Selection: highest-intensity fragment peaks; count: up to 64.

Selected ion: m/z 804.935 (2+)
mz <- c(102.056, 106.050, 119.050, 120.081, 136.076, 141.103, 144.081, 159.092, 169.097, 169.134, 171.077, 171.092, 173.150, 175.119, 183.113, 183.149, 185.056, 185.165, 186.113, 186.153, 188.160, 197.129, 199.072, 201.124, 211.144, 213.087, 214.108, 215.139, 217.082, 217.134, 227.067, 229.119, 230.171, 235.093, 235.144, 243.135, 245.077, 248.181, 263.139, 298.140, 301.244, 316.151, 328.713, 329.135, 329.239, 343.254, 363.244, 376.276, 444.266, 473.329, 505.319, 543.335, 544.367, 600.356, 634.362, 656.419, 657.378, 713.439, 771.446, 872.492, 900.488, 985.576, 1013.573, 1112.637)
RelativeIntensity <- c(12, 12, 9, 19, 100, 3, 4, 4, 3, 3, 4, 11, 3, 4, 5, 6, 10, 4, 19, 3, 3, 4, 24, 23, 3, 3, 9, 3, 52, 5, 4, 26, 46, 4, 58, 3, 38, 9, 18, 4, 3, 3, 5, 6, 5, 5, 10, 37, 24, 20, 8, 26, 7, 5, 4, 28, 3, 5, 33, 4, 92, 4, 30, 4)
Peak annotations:
m/z 106.050: y1
m/z 235.093: y2
m/z 329.239: b1
m/z 444.266: b2
m/z 543.335: b3
m/z 656.419: b4
m/z 771.446: b5
m/z 900.488: b6
m/z 1013.573: b7
m/z 1112.637: b8
m/z 217.082: y2-H2O
m/z 316.151: y3-H2O
m/z 301.244: a1
m/z 872.492: a6
m/z 985.576: a7
m/z 201.124: internal LD-CO
m/z 215.139: internal EL-CO
m/z 227.067: internal DE-H2O
m/z 229.119: internal LD
m/z 235.144: internal VY-CO
m/z 243.135: internal EL
m/z 245.077: internal DE
m/z 263.139: internal VY
m/z 102.056: imm. E
m/z 136.076: imm. Y
m/z 230.171: tag ion
Peptide call: [+229.1629]-VDVLDELVYVES
Est. probability: 99%
Modified residues: a TMT 6/10/11-plex tag on the N-terminus
Formula: C70[13C]4H118N13[15N]O25
Share of listed intensity explained: 69%
Precursor neutral mass: 1607.855 Da
Cleavage: one end was not made by the enzyme
Order not shown by the fragments: Y9-V10

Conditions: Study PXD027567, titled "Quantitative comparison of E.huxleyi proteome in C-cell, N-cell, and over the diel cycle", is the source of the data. The biological source of the sample is Emiliania huxleyi. The enzyme used for digestion was trypsin. Mass spectrometer: Q Exactive HF. Fragmentation method: HCD.